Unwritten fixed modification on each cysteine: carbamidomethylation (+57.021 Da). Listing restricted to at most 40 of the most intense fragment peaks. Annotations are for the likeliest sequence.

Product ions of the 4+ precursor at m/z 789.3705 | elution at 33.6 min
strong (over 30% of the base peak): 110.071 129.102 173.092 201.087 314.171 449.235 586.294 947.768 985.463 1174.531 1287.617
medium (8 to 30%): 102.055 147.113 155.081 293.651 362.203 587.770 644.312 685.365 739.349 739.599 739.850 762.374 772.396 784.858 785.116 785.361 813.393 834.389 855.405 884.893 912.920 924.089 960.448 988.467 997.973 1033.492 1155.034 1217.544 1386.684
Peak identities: [(147.113, "y1 +K"), (362.203, "y4 +GAS"), (449.235, "y5 +S"), (586.294, "y6 +H"), (293.651, "y6^2"), (685.365, "y7 +V"), (772.396, "y8 +S"), (988.467, "y10 +SE"), (1174.531, "y12 +GE"), (587.770, "y12^2"), (1287.617, "y13 +I"), (644.312, "y13^2"), (1386.684, "y14 +V"), (762.374, "y15^2 +H"), (855.405, "y17^2 +EG"), (912.920, "y18^2 +D"), (997.973, "y20^2 +GI"), (1033.492, "y21^2 +A"), (1155.034, "y23^2 +NE"), (924.089, "y27^3"), (947.768, "y28^3 +A"), (985.463, "y29^3 +L"), (739.349, "y29^4"), (201.087, "b2 +AE"), (314.171, "b3 +L"), (960.448, "b9"), (1217.544, "b12 +EAG"), (884.893, "b17^2"), (129.102, "y1-H2O"), (173.092, "a2"), (785.116, "precursor-NH3^4"), (102.055, "Imm-E"), (110.071, "Imm-H"), (739.599, "y29^4 13C"), (739.850, "y29^4 13C2"), (785.361, "precursor-NH3^4 13C")]
Assignment: AELADSMKNEAGIDEGHVIGESESVHSGASK (99%)
Molecular formula: C129H208N38O52S; Monoisotopic mass: 3153.4521 Da; Error: +0.3 ppm; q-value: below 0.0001; Precursor neutral mass: 3153.453 Da

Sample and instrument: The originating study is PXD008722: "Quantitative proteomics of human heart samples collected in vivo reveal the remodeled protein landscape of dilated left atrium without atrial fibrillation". Species: Homo sapiens. Sample conditions: material: right atrium biopsy; clinical group: mitral valve regurgitation; fraction: 6. The proteins underwent trypsin digestion. Instrument = Q Exactive; fragmentation = HCD.